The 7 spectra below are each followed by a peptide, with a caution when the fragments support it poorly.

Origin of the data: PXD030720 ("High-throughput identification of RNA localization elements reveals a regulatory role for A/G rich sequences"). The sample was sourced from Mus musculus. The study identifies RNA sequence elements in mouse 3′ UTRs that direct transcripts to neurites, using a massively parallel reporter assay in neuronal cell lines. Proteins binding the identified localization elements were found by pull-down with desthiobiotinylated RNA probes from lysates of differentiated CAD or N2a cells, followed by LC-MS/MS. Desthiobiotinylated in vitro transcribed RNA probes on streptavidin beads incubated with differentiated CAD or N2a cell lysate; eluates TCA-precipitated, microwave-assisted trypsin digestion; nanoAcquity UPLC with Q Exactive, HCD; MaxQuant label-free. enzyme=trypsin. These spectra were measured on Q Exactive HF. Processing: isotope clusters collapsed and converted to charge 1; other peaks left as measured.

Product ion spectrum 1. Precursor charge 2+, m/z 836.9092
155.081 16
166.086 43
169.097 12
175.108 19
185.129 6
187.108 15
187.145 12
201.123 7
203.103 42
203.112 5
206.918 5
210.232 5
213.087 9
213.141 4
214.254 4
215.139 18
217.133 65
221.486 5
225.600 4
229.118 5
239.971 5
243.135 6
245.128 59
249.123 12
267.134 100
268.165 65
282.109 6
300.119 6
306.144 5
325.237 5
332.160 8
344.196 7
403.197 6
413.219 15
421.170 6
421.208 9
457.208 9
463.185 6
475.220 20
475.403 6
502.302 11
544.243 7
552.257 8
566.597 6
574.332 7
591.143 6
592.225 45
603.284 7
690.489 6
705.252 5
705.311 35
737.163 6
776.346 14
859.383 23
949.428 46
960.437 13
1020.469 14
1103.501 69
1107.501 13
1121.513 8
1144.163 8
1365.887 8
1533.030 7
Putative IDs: {"VSVPFPDSYEIATTF": "90%"}
Theoretical neutral mass: 1671.8032 Da; Precursor error: +0.4 ppm; Source protein: Adipocyte-related X-chromosome expressed sequence 1 (Arxes1, C0HK79); Protein positions: 166-180; Species: Mus musculus
Assignments:
166.086  y1
267.134  y2
187.108  b2
1121.513  b10
249.123  y2-H2O
421.208  y4-H2O
169.097  b2-H2O
268.165  b3-H2O
1103.501  b10-H2O
282.109  internal PDS-H2O
300.119  internal PDS
344.196  internal VPF
457.208  internal PFPD
463.185  internal PDSY
544.243  internal PFPDS
592.225  internal PDSYE
705.311  internal PDSYEI

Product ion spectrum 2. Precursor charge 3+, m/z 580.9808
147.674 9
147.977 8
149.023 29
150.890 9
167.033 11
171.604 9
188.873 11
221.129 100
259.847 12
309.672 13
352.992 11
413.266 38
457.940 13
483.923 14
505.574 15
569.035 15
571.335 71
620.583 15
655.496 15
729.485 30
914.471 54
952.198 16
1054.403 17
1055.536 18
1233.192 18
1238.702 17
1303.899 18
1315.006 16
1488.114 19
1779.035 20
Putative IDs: no confident match

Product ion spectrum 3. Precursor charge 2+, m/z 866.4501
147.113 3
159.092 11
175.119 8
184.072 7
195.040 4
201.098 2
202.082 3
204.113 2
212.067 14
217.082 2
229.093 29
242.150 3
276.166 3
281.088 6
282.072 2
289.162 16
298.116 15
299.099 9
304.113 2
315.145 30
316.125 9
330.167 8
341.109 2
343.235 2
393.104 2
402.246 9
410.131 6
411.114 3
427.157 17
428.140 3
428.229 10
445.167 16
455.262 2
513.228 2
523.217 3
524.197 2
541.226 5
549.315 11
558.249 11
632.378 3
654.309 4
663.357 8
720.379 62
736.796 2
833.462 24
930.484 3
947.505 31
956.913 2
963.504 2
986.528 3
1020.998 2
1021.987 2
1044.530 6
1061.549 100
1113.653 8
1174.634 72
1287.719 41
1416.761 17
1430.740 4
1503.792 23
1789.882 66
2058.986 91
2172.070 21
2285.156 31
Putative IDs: no confident match

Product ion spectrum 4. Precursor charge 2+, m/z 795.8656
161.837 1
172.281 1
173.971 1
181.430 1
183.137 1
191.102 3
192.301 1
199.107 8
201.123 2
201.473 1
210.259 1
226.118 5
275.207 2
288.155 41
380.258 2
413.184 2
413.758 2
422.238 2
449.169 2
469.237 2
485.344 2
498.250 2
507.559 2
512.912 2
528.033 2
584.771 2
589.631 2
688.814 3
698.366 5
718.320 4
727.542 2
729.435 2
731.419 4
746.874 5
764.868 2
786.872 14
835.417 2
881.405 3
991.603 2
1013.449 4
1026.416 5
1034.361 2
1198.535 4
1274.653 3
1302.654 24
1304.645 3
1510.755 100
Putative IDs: none found

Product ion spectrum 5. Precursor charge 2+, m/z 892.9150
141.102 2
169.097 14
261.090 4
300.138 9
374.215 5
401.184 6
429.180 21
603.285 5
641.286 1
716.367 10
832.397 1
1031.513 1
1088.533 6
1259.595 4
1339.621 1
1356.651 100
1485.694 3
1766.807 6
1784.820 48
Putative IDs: none found

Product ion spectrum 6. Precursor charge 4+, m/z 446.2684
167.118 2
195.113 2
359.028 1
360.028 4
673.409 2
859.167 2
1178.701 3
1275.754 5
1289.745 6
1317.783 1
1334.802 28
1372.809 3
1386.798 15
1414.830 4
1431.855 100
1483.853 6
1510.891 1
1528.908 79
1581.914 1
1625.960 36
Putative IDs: no reliable match

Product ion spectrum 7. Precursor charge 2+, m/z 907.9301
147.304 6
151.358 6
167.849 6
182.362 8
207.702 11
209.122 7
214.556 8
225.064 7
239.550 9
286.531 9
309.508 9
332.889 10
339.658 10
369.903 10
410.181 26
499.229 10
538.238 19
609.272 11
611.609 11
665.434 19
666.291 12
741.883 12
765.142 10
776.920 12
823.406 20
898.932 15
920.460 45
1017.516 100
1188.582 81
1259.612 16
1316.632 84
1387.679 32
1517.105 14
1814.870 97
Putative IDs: no peptide assigned